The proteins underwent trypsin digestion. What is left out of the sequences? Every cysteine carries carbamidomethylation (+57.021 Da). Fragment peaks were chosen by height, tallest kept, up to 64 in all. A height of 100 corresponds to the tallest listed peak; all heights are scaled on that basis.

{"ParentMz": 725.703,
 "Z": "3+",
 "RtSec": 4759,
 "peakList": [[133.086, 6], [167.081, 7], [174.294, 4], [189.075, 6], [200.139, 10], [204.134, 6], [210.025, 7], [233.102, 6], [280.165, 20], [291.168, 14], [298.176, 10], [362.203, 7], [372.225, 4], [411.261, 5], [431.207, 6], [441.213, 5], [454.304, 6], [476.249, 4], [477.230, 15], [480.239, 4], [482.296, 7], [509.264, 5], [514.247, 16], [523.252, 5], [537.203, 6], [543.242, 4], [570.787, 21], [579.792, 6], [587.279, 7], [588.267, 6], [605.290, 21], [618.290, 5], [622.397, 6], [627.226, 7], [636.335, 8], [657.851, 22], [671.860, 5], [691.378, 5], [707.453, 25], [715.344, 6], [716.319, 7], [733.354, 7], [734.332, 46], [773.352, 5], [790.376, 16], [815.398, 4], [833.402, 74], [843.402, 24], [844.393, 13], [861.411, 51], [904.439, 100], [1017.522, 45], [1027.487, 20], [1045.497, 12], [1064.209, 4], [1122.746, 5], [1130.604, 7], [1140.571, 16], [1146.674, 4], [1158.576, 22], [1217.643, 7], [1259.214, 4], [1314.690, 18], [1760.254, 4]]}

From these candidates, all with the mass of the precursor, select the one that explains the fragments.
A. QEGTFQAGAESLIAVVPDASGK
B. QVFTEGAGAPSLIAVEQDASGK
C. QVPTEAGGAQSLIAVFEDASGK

Choice B (QVFTEGAGAPSLIAVEQDASGK). Matches (b and y ions) = 4 for A, 20 for B and 4 for C.

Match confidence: confident
Annotated peaks: a2 at 200.14, y2 at 204.13, PSL-H2O internal at 280.17, y3 at 291.17, PSL internal at 298.18, y4 at 362.20, PSLI internal at 411.26, b4 at 476.25, y5 at 477.23, PSLIA internal at 482.30, y10++ at 509.26, b5-H2O at 587.28, b5-NH3 at 588.27, b5 at 605.29, y13++ at 657.85, b7-H2O at 715.34, b7-NH3 at 716.32, b7 at 733.35, y7 at 734.33, b8-NH3 at 773.35, b8 at 790.38, y8-H2O at 815.40, y8 at 833.40, b9-H2O at 843.40, b9-NH3 at 844.39, b9 at 861.41, y9 at 904.44, y10 at 1017.52, b11-H2O at 1027.49, b11 at 1045.50, y11 at 1130.60, b12-H2O at 1140.57, b12 at 1158.58, y12 at 1217.64, y13 at 1314.69